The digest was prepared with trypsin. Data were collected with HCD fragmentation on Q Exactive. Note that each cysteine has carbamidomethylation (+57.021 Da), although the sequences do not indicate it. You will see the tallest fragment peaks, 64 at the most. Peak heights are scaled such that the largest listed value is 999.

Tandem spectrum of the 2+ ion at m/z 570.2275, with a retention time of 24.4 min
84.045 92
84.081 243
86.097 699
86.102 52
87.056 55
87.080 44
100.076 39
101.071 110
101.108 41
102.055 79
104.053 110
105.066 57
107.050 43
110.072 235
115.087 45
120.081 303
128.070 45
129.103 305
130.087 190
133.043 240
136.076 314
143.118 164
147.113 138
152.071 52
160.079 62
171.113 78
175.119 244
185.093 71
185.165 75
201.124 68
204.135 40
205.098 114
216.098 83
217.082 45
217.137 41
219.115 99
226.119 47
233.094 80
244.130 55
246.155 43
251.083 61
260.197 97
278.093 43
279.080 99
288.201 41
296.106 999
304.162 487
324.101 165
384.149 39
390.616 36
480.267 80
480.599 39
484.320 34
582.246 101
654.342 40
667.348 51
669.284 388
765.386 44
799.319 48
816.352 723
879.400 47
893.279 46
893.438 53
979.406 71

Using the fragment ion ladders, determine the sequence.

Precursor (2+) at m/z 570.2275: neutral mass 1138.440 Da.

y ladder, starting at 19.018 for water plus a proton, read from the C-terminus:
y1 175.119: +156.101 = R
y2 304.162: +129.043 = E
y4 582.246: +278.084 = a gap that fits D + Y, or M + M(+15.99) (order open)
y5 669.284: +87.038 = S
y6 816.352: +147.068 = F
y7 979.406: +163.054 = Y
Whole peptide (MH+) minus the last y ion: 160.04 = C(+57.02)

What the steps support is CYFS[278.084]ER; they leave the rest open.

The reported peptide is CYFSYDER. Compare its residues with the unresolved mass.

YD weighs 278.090, for the gap of 278.084.
Its calculated mass is 1138.439 Da, and the precursor gives 1138.440.

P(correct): 0.99
Peak identities:
175.12 y1+
304.16 y2+
582.25 y4+
669.28 y5+
816.35 y6+
979.41 y7+
324.10 b2+
799.32 y6-NH3+
133.04 a1+
296.11 a2+
84.05 Imm-E-H2O
102.06 Imm-E
120.08 Imm-F
136.08 Imm-Y